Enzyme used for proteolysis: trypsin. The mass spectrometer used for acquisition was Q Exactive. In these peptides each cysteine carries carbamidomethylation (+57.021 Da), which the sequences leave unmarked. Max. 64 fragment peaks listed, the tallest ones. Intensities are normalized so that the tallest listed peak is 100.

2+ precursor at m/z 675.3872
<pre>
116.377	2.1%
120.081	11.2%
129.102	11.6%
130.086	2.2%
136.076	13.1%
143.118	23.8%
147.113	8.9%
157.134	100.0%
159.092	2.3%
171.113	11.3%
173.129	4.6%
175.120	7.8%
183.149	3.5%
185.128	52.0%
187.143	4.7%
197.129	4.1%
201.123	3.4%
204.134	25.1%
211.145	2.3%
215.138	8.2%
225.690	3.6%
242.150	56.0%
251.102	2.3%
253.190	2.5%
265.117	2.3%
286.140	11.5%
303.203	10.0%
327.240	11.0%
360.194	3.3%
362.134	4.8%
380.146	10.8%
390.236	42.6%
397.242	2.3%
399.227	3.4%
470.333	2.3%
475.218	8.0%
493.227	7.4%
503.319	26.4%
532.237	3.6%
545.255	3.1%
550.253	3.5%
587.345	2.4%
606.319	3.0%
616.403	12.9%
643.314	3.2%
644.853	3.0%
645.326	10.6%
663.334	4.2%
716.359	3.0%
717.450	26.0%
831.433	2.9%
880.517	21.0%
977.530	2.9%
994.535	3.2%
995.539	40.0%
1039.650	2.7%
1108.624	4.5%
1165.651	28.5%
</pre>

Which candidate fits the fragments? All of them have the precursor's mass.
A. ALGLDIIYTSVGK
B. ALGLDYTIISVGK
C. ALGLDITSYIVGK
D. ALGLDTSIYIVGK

B
Matching b and y ions: 10 for A, 13 for B, 9 for C and 10 for D.

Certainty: very high
Annotated peaks: y_1-H2O (129.102), y_1-NH3 (130.086), imm. Y (136.076), int(LG-CO) (143.118), y_1 (147.113), a_2 (157.134), int(LG) (171.113), int(IS-CO) (173.129), b_2 (185.128), int(TI-CO) (187.143), int(TI-H2O) (197.129), int(IS) (201.123), y_2 (204.134), int(TI) (215.138), b_3 (242.150), int(YT) (265.117), int(GLD) (286.140), y_3 (303.203), int(DYT-H2O) (362.134), int(DYT) (380.146), y_4 (390.236), int(LGLD) (399.227), int(LDYT) (493.227), y_5 (503.319), y_6 (616.403), b_7-H2O (716.359), y_7 (717.450), y_8 (880.517), y_9-H2O (977.530), y_9 (995.539), y_10 (1108.624), y_11 (1165.651)